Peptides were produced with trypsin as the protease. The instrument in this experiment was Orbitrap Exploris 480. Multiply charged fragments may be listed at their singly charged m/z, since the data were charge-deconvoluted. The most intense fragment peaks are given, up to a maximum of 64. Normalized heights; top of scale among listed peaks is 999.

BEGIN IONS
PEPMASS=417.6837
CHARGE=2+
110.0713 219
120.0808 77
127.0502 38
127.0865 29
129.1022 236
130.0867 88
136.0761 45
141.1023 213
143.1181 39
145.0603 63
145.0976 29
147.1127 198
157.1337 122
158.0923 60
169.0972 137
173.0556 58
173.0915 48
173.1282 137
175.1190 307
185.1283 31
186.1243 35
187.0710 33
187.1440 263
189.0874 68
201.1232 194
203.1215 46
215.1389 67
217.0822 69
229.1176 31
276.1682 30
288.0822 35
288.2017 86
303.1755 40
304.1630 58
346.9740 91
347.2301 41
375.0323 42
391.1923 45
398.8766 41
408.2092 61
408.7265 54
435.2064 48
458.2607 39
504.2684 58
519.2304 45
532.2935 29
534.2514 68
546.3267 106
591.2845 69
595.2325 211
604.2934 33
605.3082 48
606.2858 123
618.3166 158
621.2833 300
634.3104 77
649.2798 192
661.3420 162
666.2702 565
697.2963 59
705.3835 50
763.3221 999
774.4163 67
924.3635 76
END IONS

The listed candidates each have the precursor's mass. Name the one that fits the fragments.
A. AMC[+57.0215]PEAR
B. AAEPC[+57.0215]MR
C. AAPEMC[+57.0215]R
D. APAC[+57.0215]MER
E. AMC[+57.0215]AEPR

D

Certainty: very high, 99%
Fragment ions: 141.10 a2, 158.09 y1-NH3, 169.10 b2, 175.12 y1, 304.16 y2, 435.21 y3, 595.23 y4, 666.27 y5, 763.32 y6